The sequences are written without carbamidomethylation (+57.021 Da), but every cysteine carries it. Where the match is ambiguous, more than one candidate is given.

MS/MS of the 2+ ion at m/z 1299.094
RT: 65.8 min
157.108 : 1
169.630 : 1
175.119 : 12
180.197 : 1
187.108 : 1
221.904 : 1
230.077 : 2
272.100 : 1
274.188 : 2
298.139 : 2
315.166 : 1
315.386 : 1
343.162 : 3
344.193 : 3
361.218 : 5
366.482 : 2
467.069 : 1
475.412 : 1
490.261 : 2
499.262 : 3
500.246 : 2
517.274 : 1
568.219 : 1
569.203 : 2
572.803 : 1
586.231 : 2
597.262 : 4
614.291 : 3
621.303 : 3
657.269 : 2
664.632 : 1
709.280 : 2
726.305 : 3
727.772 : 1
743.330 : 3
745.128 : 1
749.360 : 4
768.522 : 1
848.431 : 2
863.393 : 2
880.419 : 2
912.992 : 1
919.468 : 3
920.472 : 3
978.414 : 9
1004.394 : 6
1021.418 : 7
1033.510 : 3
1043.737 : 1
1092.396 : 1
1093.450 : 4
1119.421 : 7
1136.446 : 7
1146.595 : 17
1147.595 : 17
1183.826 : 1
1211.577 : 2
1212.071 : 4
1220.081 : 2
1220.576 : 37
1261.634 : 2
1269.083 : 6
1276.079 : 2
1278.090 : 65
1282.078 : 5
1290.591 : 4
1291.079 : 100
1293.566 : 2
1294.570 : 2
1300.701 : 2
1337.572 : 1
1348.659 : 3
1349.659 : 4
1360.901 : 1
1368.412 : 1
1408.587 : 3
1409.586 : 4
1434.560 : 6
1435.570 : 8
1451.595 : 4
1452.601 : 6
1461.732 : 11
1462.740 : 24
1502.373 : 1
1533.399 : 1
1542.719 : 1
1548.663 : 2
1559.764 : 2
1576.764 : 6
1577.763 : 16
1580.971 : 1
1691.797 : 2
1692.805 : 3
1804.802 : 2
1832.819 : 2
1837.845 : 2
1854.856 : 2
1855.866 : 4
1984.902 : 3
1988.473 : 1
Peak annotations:
y1 175.119
y2 274.188
y3 361.218
y4 490.261
y5 621.303
y6 749.360
y7 848.431
y8 919.468
y9 1033.510
y10 1146.595
y11 1261.634
y12 1348.659
y13 1461.732
y14 1576.764
y15 1691.797
y16 1854.856
y21^2 1220.081
b2 230.077
b3 343.162
b4 499.262
b5 614.291
b6 743.330
b8 1021.418
b9 1136.446
b12 1451.595
b12^2 726.305
y1-H2O 157.108
y3-NH3 344.193
y16-NH3 1837.845
y21-NH3^2 1211.577
b5-NH3 597.262
b8-NH3 1004.394
b9-NH3 1119.421
b12-NH3 1434.560
a3 315.166
prec-NH3^2 1290.591
y10+i 1147.595
y21-NH3^2+i 1212.071
y12+i 1349.659
b12-NH3+i 1435.570
b12+i 1452.601
y15+i 1692.805
y16+i 1855.866
Interpretation: (carb)-DALRDEYDDLSDLNAVQMESVR - high
PTMs: carbamylation on the N-terminus
Theoretical neutral mass: 2596.1711 Da
Explained intensity: 37%
Bond coverage: 21 of 21
From protein: Membrane-associated progesterone receptor component 2 (PGRMC2, O15173)
Species: Homo sapiens
Observed mass: 2596.173 Da
Order not shown by the fragments: none

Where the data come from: Taxonomy: Homo sapiens. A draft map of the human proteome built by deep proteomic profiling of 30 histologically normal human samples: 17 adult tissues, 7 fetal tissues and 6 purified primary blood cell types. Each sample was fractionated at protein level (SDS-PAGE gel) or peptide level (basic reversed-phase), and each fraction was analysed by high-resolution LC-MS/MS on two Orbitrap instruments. Sample conditions: clinical group: histologically normal; time: adult; material: CD4+ T cells; extract: basic reversed-phase peptide fractionation; method: basic reversed-phase fractionation, LTQ Orbitrap Elite; fraction: 20. Digest: trypsin. How were the ions fragmented? By HCD.